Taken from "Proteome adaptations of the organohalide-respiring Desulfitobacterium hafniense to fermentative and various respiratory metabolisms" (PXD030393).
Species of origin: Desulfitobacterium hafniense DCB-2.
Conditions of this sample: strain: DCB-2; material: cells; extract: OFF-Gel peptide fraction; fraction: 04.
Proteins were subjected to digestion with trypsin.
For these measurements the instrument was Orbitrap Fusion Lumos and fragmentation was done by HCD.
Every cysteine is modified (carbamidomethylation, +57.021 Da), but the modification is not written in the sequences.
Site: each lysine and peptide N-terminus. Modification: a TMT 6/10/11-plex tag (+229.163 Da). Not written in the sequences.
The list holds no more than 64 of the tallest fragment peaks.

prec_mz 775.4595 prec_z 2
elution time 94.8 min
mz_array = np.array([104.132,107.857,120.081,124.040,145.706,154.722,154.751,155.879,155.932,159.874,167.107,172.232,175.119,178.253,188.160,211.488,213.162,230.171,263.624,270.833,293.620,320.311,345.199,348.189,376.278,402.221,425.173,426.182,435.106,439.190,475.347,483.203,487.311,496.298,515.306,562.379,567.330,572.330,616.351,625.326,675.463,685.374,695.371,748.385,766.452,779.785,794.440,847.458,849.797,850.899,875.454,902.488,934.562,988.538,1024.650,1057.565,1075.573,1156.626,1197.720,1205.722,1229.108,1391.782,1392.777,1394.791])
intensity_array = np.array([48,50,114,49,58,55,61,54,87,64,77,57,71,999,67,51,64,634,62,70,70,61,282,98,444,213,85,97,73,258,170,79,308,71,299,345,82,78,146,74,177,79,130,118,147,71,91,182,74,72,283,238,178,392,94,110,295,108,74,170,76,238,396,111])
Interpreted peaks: y(1)+ = 376.28, y(2)+ = 475.35, y(3)+ = 562.38, y(4)+ = 675.46, y(6)+ = 934.56, y(9)+ = 1205.72, b(1)+ = 345.20, b(2)+ = 402.22, b(3)+ = 515.31, b(4)+ = 616.35, b(6)+ = 875.45, b(7)+ = 988.54, b(8)+ = 1075.57, b(8)-H2O+ = 1057.57, b(9)-H2O+ = 1156.63, a(3)+ = 487.31, a(6)+ = 847.46, parent-H2O++ = 766.45, internal-VL = 213.16, intact tag = 230.17
Top candidate: DGLTCVLSVK
Est. probability: 99%
Modifications: only the fixed ones
Molecular formula: C62[13C]8H122N14[15N]2O20S
Error: +6.0 ppm
Bonds covered: 8 of 9
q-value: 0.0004
Organism: Desulfitobacterium hafniense